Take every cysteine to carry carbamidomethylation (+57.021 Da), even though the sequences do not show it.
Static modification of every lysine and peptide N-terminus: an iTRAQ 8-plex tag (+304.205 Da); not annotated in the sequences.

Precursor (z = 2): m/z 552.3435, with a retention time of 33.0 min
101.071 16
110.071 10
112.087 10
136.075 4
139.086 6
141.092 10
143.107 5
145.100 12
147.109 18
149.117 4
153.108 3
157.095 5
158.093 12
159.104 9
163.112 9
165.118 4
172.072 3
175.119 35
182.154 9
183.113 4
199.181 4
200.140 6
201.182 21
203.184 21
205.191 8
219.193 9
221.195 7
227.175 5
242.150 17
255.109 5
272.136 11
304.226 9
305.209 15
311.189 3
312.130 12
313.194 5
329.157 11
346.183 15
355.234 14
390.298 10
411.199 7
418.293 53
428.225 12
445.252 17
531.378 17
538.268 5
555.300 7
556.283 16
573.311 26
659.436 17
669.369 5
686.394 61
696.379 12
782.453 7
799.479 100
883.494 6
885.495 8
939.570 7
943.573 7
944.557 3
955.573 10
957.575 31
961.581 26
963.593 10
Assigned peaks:
imm Q	101.07
imm R-NH3	112.09
y_1-NH3	158.09
y_1	175.12
y_2-NH3	272.14
y_3-NH3	329.16
y_3	346.18
a_1	390.30
b_1	418.29
y_4-NH3	428.23
y_4	445.25
b_2	531.38
y_5-NH3	556.28
y_5	573.31
b_3	659.44
y_6-NH3	669.37
y_6	686.39
Candidate: IIQVGNR (prob. 0.45); ILQVGNR (prob. 0.45)
These differ only by I and L, which have the same mass.
Observed mass: 1102.672 Da

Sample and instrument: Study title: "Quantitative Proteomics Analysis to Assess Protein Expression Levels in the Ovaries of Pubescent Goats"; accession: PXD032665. The analysed material came from Capra hircus. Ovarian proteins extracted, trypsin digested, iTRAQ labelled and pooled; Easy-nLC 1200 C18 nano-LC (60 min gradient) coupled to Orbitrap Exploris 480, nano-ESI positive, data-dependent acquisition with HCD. Digested with trypsin.